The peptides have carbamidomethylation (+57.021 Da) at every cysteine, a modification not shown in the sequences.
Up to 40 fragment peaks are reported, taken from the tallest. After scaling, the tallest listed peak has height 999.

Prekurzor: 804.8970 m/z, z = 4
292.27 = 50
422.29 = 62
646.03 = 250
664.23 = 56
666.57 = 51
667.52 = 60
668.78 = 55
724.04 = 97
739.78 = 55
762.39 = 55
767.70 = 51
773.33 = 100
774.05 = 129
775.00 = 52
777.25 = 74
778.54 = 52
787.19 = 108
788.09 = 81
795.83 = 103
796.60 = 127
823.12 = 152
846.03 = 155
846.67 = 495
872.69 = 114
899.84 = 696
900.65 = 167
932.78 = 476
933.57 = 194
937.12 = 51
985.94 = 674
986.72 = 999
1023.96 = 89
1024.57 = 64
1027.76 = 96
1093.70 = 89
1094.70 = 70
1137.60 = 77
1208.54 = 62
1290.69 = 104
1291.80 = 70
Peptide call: FNCVCPRPLVTEVVVDEETKEEQPVSR, probability 99%
Molecular formula: C137H222N38O47S2
Theoretical neutral mass: 3215.5591 Da
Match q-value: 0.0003
Protein: 28S ribosomal protein S28, mitochondrial (A0A8W8NEB6)
Neutral mass: 3215.559 Da
Residues the ladder does not order: N2-C3, C5-P8, L9-T11, E17-R27
Annotated peaks: y11(2+) (666.57), y12(2+) +D (724.04), y13(2+) +V (773.33), y14(2+) +V (823.12), y15(2+) +V (872.69), y16(2+) +E (937.12), y19(2+) +LVT (1093.70), y23(3+) (899.84), y24(3+) +V (932.78), y26(3+) +NC (1023.96), b3 +FNC (422.29), b13(2+) (787.19), b5-NH3 (664.23), y25(3+) or b25(3+) (985.94)

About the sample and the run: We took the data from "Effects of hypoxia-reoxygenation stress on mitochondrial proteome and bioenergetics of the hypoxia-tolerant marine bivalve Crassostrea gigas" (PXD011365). Taxon: Magallana gigas. Sample details: material: gill mitochondria; extract: phosphoprotein-enriched mitochondrial proteins. The protein sample was treated with trypsin for digestion. The spectra were recorded with CID fragmentation. MS2 resolution: low (0.5 m/z tolerance).